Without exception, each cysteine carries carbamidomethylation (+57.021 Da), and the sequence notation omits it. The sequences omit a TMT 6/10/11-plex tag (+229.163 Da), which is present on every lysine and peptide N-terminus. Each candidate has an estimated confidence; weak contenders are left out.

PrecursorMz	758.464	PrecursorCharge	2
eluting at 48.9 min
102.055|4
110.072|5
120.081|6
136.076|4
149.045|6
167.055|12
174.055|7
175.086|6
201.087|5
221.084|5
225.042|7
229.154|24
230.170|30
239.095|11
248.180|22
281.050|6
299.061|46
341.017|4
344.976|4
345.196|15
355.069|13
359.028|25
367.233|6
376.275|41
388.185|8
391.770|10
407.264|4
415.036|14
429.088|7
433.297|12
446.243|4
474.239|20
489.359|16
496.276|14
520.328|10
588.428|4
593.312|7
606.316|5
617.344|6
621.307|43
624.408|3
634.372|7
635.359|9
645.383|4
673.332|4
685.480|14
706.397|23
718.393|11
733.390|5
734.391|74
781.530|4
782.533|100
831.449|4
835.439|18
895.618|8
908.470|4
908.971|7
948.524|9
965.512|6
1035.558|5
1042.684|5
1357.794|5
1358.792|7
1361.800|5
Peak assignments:
imm. E 102.055
imm. F 120.081
whole tag 230.170
b_1 345.196
y_1 376.275
y_5++ 391.770
internal LPPV 407.264
a_2 446.243
b_2 474.239
y_2 489.359
y_3 588.428
a_3 593.312
b_3 621.307
y_4 685.480
a_4 706.397
b_4 734.391
y_5 782.533
b_5 831.449
y_6 895.618
y_7 1042.684
Proposed peptide: DEFLPPVIK
Probability correct: 99%
Chemical formula: C67[13C]8H120N12[15N]2O18; Bonds covered: 8 of 8; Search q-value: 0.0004; Species: Oceanidesulfovibrio marinus; Observed mass: 1514.913 Da; Residues whose order the peaks leave open: none

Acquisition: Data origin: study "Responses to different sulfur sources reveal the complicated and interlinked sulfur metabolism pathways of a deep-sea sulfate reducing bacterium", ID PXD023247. Organism(s): Oceanidesulfovibrio marinus. Sample details: run type: fraction series; strain: CS1; material: cells. Digestion enzyme: trypsin. Acquired on Q Exactive Plus with HCD.